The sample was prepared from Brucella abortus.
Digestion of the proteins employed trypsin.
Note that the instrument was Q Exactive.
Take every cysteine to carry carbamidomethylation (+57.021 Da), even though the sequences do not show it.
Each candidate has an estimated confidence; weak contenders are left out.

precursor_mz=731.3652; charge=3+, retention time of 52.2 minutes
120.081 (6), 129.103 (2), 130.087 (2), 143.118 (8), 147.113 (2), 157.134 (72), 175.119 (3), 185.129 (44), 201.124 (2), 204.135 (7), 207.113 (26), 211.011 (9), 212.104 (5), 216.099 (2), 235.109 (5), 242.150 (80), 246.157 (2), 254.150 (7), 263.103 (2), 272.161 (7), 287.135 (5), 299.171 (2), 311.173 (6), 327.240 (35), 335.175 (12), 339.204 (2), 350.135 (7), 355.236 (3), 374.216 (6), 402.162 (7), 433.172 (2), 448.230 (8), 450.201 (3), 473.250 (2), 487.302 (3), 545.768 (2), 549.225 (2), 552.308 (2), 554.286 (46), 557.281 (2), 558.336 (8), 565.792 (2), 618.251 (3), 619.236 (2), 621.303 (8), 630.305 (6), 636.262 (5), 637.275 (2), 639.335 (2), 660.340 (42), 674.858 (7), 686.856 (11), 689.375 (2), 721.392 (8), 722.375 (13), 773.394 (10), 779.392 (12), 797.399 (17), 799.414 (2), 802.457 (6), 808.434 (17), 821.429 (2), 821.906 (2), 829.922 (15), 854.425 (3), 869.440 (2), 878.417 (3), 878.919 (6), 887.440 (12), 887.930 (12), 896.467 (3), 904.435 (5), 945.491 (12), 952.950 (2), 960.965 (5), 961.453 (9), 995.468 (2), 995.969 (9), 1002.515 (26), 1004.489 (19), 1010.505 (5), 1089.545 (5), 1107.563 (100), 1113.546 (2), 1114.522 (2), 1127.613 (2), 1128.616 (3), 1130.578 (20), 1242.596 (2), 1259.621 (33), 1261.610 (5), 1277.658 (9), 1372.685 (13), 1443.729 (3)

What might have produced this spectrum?
AISFDTNAIEQGHSYALQAR - 99%

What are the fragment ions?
[(120.081, "immonium F"), (157.134, "a2"), (175.119, "y1"), (185.129, "b2"), (201.124, "internal-IS"), (207.113, "internal-SF-CO"), (216.099, "internal-TN"), (235.109, "internal-SF"), (242.150, "internal-LQ"), (246.157, "y2"), (254.150, "b3-H2O"), (263.103, "internal-FD"), (272.161, "b3"), (287.135, "internal-TNA"), (299.171, "internal-NAI"), (350.135, "internal-SFD"), (374.216, "y3"), (402.162, "internal-DTNA"), (473.250, "y8++"), (487.302, "y4"), (557.281, "y10-NH3++"), (558.336, "y5"), (565.792, "y10++"), (621.303, "y11-H2O++"), (630.305, "y11++"), (686.856, "y12++"), (721.392, "y6"), (722.375, "y13++"), (779.392, "y14++"), (808.434, "y7"), (829.922, "y15++"), (878.417, "y16-H2O++"), (878.919, "y16-NH3++"), (887.440, "y16++"), (945.491, "y8"), (960.965, "y17++"), (995.468, "y18-H2O++"), (995.969, "y18-NH3++"), (1002.515, "y9"), (1004.489, "y18++"), (1113.546, "y10-NH3"), (1130.578, "y10"), (1242.596, "y11-NH3"), (1259.621, "y11"), (1372.685, "y12"), (1443.729, "y13")]

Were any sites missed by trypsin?
None.